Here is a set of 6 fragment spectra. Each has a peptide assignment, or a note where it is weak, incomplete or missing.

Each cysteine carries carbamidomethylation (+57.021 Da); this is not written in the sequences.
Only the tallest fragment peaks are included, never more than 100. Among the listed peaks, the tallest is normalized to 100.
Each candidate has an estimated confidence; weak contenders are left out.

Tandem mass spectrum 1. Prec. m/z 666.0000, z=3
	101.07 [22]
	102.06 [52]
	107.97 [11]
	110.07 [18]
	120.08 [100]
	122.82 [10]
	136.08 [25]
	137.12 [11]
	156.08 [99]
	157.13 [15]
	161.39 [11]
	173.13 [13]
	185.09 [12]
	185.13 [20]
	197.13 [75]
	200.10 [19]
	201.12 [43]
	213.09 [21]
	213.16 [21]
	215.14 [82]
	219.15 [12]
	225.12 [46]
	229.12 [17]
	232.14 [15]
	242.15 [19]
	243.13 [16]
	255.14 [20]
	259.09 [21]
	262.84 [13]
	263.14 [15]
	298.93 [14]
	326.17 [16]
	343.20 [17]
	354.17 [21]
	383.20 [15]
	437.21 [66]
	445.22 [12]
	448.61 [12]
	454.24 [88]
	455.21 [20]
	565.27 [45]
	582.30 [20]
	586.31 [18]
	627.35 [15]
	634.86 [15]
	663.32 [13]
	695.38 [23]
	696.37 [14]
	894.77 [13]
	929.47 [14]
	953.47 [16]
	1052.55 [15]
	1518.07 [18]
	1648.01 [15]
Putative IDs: {"ELETLQ[+0.9840]QTVEELQAQVH": "tentative, 50%", "ELETLQQ[+0.9840]TVEELQAQVH": "tentative, 45%"}
Identified fragments under the best match: 101.07 is immonium Q; 102.06 is a1+; 110.07 is immonium H; 156.08 is y1+; 173.13 is int(TV-CO); 200.10 is int(QA); 201.12 is int(TV); 215.14 is a2+; 225.12 is b2-H2O+; 229.12 is int(VE); 242.15 is int(LQ); 243.13 is b2+; 255.14 is y2+; 259.09 is int(EE); 354.17 is b3-H2O+; 383.20 is y3+; 437.21 is y4-NH3+; 454.24 is y4+; 455.21 is b4-H2O+; 565.27 is y5-NH3+; 582.30 is y5+; 586.31 is b5+; 695.38 is y6+; 953.47 is y8+; 1052.55 is y9+

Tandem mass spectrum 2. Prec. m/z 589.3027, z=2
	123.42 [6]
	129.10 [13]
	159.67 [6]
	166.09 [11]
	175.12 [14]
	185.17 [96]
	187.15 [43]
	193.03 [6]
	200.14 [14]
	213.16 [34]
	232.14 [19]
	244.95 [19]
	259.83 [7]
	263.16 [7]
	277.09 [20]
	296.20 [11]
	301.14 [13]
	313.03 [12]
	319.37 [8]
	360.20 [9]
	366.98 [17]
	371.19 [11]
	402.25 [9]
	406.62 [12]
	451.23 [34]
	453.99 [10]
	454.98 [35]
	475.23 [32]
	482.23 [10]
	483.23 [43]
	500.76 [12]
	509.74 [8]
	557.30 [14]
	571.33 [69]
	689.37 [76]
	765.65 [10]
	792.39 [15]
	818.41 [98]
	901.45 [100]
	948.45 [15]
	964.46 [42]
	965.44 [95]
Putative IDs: {"LVM[+15.9949]ETLNEGR": "firm, 99%"}
Error: +8.5 ppm
Share of listed intensity explained: 60%
Backbone bonds with an ion: 6 of 9
Identified fragments: 175.12 is y1+; 185.17 is a2+; 213.16 is b2+; 232.14 is y2+; 277.09 is int(M[+15.9949]E); 296.20 is b3-CH4SO+; 360.20 is b3+; 451.23 is y8-CH4SO++; 475.23 is y4+; 483.23 is y8++; 689.37 is y6+; 818.41 is y7+; 901.45 is y8-CH4SO+; 965.44 is y8+

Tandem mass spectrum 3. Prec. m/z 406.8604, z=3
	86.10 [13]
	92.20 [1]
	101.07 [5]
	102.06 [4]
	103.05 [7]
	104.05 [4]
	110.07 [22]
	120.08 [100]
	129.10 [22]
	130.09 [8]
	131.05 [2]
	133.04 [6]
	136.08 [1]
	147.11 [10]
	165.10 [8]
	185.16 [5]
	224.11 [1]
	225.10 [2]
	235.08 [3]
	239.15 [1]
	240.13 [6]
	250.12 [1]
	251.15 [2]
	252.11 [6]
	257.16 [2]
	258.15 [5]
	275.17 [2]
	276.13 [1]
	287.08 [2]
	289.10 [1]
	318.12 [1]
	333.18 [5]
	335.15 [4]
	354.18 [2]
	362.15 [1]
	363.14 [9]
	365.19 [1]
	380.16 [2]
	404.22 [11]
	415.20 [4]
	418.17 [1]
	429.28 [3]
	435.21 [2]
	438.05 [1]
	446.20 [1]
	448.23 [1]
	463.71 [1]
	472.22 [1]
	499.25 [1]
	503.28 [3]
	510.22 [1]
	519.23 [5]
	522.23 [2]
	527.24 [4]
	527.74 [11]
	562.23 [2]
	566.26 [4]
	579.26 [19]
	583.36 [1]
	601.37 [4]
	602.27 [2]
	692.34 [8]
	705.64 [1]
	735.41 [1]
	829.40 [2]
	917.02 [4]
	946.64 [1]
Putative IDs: {"FQNHLGSCQK": "firm, 99%"}
Error: -1.5 ppm
Share of listed intensity explained: 70%
Backbone bonds with an ion: 8 of 9
Identified fragments: 86.10 is immonium L/I; 101.07 is immonium Q; 110.07 is immonium H; 120.08 is immonium F; 129.10 is y1-H2O+; 130.09 is y1-NH3+; 133.04 is immonium C(cam); 147.11 is y1+; 224.11 is int(NH-CO); 251.15 is int(HL); 252.11 is int(NH); 257.16 is y2-H2O+; 258.15 is y2-NH3+; 275.17 is y2+; 276.13 is b2+; 289.10 is int(CQ); 365.19 is int(NHL); 380.16 is int(QNH); 415.20 is y7++; 418.17 is y3-NH3+; 435.21 is y3+; 463.71 is y8-NH3++; 472.22 is y8++; 522.23 is y4+; 527.24 is b4+; 527.74 is y9-NH3++; 562.23 is y5-NH3+; 579.26 is y5+; 692.34 is y6+; 829.40 is y7+

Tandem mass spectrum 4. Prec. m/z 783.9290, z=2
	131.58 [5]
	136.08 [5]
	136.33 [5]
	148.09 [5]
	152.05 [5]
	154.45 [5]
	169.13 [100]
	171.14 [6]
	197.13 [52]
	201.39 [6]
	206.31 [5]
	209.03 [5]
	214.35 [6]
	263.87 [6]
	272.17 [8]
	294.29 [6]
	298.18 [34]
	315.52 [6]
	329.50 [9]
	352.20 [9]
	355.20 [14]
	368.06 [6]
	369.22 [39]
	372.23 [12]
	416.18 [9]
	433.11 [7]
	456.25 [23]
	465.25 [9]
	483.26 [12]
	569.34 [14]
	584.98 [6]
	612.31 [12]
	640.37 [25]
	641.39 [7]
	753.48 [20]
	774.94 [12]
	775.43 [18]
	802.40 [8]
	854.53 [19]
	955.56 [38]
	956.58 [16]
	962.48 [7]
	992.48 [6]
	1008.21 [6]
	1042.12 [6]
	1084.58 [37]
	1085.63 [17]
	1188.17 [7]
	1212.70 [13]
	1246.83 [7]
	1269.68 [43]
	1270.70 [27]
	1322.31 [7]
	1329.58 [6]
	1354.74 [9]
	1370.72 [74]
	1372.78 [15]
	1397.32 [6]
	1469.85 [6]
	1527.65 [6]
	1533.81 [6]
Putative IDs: {"PVTGQETTLALSPPR": "firm, 99%"}
Error: +1.4 ppm
Share of listed intensity explained: 64%
Backbone bonds with an ion: 11 of 14
Identified fragments: 169.13 is a2+; 197.13 is b2+; 272.17 is y2+; 298.18 is b3+; 352.20 is y3-NH3+; 355.20 is b4+; 369.22 is y3+; 456.25 is y4+; 465.25 is b5-H2O+; 483.26 is b5+; 569.34 is y5+; 612.31 is b6+; 640.37 is y6+; 753.48 is y7+; 774.94 is precursor-H2O++; 775.43 is precursor-H2O++ isotope; 955.56 is y9+; 1084.58 is y10+; 1269.68 is y12+; 1370.72 is y13+

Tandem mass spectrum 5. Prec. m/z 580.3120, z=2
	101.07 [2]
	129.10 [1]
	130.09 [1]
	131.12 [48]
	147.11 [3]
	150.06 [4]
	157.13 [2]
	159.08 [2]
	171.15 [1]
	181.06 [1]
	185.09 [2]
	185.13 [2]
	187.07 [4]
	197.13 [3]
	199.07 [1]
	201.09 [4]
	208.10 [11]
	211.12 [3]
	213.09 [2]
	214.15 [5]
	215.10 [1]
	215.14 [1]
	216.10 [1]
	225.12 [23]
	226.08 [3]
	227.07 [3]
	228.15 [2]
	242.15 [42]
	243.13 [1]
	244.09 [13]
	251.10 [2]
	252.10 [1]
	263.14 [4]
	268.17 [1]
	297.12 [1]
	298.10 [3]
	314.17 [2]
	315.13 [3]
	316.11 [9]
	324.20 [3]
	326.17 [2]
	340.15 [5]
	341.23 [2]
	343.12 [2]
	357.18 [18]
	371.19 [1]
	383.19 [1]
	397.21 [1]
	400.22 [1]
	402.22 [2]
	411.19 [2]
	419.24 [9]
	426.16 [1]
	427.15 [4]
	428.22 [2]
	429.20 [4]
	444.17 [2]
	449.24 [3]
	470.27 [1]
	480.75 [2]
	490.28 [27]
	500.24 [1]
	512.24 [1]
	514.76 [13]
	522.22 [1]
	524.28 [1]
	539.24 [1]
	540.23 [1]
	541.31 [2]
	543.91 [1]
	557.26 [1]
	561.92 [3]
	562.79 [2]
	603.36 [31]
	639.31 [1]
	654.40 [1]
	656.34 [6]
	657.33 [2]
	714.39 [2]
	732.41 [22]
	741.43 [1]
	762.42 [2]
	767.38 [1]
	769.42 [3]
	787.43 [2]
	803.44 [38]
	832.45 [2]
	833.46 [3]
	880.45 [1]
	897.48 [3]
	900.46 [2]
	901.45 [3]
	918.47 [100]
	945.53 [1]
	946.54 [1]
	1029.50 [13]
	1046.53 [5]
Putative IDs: {"LQDAEIARLM": "firm, 99%"}
Error: +2.4 ppm
Share of listed intensity explained: 75%
Backbone bonds with an ion: 9 of 9
Identified fragments: 101.07 is immonium Q; 150.06 is y1+; 157.13 is int(IA-CO); 159.08 is int(DA-CO); 185.13 is int(IA); 187.07 is int(DA); 201.09 is int(AE); 214.15 is a2+; 215.14 is int(EI-CO); 216.10 is int(QD-CO); 225.12 is b2-NH3+; 228.15 is int(AR); 242.15 is b2+; 243.13 is int(EI); 244.09 is int(QD); 263.14 is y2+; 298.10 is int(DAE-H2O); 314.17 is int(AEI); 315.13 is int(QDA); 316.11 is int(DAE); 340.15 is b3-NH3+; 341.23 is int(IAR); 357.18 is b3+; 400.22 is a4+; 402.22 is y3-NH3+; 411.19 is b4-NH3+; 419.24 is y3+; 428.22 is b4+; 429.20 is int(DAEI); 444.17 is int(QDAE); 449.24 is b8++; 470.27 is int(EIAR); 490.28 is y4+; 514.76 is y9-H2O++; 539.24 is b5-H2O+; 540.23 is b5-NH3+; 557.26 is b5+; 603.36 is y5+; 714.39 is y6-H2O+; 732.41 is y6+; 803.44 is y7+; 880.45 is b8-NH3+; 897.48 is b8+; 900.46 is y8-H2O+; 901.45 is y8-NH3+; 918.47 is y8+; 1029.50 is y9-NH3+; 1046.53 is y9+

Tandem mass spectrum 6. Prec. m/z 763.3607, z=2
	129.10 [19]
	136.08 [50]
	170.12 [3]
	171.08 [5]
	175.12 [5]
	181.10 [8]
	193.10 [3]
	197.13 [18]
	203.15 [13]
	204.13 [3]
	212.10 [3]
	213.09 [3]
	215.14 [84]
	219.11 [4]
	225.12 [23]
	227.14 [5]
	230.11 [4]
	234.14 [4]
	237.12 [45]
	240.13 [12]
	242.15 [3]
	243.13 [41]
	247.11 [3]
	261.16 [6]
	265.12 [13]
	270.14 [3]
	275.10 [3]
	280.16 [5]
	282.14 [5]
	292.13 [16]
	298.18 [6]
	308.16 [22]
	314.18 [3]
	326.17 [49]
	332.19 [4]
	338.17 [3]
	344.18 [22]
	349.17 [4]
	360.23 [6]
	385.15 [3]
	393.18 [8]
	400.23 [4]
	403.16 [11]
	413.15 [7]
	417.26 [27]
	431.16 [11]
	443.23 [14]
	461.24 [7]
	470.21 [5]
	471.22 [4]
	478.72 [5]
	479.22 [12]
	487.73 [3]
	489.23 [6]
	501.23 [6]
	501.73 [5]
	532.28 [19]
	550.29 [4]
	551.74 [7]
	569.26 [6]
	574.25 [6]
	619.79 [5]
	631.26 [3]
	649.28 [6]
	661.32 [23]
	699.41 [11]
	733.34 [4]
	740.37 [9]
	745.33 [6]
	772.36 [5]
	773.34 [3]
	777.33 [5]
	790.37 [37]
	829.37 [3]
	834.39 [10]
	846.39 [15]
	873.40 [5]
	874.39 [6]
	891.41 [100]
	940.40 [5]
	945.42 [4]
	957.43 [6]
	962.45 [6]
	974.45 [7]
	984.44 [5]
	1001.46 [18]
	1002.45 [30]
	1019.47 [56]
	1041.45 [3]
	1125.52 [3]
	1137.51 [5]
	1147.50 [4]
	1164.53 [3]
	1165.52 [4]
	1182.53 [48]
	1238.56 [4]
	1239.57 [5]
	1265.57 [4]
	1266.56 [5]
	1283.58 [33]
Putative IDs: {"ELTYQTEEDRKN": "firm, 99%"}
Error: +0.8 ppm
Share of listed intensity explained: 67%
Backbone bonds with an ion: 9 of 11
Identified fragments: 136.08 is immonium Y; 212.10 is int(QT-H2O); 215.14 is a2+; 225.12 is b2-H2O+; 230.11 is int(QT); 237.12 is int(TY-CO); 243.13 is b2+; 247.11 is int(TY-H2O); 261.16 is y2+; 265.12 is int(TY); 292.13 is int(YQ); 326.17 is b3-H2O+; 344.18 is b3+; 393.18 is int(TYQ); 400.23 is y3-NH3+; 417.26 is y3+; 489.23 is b4-H2O+; 501.23 is y8-H2O++; 501.73 is y8-NH3++; 532.28 is y4+; 661.32 is y5+; 772.36 is y6-H2O+; 773.34 is y6-NH3+; 790.37 is y6+; 873.40 is y7-H2O+; 874.39 is y7-NH3+; 891.41 is y7+; 1001.46 is y8-H2O+; 1002.45 is y8-NH3+; 1019.47 is y8+; 1164.53 is y9-H2O+; 1165.52 is y9-NH3+; 1182.53 is y9+; 1265.57 is b10+; 1266.56 is y10-NH3+; 1283.58 is y10+

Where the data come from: Source species: Homo sapiens. The technique used to fragment the peptides was HCD.